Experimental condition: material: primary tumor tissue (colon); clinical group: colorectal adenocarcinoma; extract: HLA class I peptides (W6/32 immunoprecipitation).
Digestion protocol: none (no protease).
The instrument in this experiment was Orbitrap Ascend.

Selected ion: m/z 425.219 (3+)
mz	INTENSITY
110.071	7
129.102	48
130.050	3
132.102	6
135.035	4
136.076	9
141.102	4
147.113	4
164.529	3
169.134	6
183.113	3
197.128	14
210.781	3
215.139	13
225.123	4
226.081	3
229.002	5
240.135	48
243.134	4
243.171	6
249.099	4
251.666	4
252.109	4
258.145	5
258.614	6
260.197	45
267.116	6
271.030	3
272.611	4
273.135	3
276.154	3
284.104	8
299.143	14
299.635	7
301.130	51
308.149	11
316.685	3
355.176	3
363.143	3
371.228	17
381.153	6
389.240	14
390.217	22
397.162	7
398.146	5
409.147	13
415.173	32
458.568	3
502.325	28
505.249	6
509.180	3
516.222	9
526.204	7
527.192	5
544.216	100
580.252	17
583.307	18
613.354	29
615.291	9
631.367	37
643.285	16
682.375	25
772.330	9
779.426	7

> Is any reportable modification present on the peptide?
No modification to report.

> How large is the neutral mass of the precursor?
1272.635 Da, where the mass equals 3 times (m/z − 1.00728).

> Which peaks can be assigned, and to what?
y1 +L	132.102
y2 +K	260.197
y3 +E	389.240
y4 +I	502.325
y4(2+)	251.666
y5 +E	631.367
b2 +YH	301.130
b3 +N	415.173
b4 +E	544.216
b4(2+)	272.611
b5 +V	643.285
b6 +E	772.330
y2-NH3	243.171
y3-H2O	371.228
y5-H2O	613.354
b3-H2O	397.162
b3-NH3	398.146
b4-H2O	526.204
b4-NH3	527.192
a2	273.135
a4	516.222
a5	615.291
EI-CO internal	215.139
EI-H2O internal	225.123
EK-H2O internal	240.135
EI internal	243.134
HN internal	252.109
EK internal	258.145
HNE-H2O internal	363.143
HNE internal	381.153
immonium H	110.071
immonium Y	136.076

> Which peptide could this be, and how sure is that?
YHNEVEIEKL - 99%

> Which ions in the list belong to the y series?
y1, y2, y3, y4 and y5.

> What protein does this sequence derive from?
Structural maintenance of chromosomes protein 1A (SMC1A, Q14683), residues 229 to 238.

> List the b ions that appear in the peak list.
b2, b3, b4, b5 and b6.

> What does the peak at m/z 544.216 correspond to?
That's b4 at m/z 544.216, in other words the first 4 residues (YHNE), charge 1+.